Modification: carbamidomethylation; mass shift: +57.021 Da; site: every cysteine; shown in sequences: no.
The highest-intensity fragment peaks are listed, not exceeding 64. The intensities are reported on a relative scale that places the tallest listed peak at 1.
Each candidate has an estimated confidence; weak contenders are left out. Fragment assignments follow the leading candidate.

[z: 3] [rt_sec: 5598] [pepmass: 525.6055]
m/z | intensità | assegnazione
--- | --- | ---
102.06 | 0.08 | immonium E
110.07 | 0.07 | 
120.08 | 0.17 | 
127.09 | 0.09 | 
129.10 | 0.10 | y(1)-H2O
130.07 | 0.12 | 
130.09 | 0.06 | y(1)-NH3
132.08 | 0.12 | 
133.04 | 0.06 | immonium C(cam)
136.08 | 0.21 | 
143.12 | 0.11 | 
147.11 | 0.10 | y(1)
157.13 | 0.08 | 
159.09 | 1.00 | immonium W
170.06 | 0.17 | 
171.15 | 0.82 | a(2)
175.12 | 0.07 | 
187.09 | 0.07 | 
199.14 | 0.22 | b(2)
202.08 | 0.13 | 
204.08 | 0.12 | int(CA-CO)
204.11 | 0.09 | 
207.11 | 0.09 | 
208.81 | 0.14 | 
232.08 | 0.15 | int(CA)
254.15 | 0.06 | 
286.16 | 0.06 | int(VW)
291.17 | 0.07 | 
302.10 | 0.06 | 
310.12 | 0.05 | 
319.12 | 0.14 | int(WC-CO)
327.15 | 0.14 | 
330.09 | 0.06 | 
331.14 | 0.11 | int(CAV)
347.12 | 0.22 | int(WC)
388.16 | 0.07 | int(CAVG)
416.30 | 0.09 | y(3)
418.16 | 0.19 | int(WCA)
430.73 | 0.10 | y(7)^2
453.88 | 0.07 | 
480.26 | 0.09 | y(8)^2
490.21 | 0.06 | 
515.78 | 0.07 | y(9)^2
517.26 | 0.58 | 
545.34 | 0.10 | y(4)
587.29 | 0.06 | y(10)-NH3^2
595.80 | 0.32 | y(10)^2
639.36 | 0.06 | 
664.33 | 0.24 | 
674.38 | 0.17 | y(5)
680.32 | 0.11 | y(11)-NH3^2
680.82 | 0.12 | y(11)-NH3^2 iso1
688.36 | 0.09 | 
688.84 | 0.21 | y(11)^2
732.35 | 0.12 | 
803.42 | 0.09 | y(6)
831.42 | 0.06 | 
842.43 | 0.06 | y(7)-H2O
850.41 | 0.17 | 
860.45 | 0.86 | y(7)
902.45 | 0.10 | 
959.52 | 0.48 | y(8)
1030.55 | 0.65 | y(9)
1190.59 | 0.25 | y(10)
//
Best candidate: VVWCAVGEQ[Deamidated]ELRK, almost certain
Modifications: deamidation on Q9; Molecular formula: C69H111N19O21S; Calculated mass: 1573.7923 Da; Mass error: +1.5 ppm; Share of listed intensity explained: 66%; Protein: Lactotransferrin (LTF, P02788); Location: 364-376; Measured neutral mass: 1573.795 Da

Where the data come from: Sample organism: Homo sapiens. Conditions of this sample: material: stimulated saliva; extract: LysC and trypsin digest; method: nano-LC C18 reversed phase, Q Exactive HF, top12 DDA HCD. Protein digestion was performed with trypsin. Ions fragmented via HCD.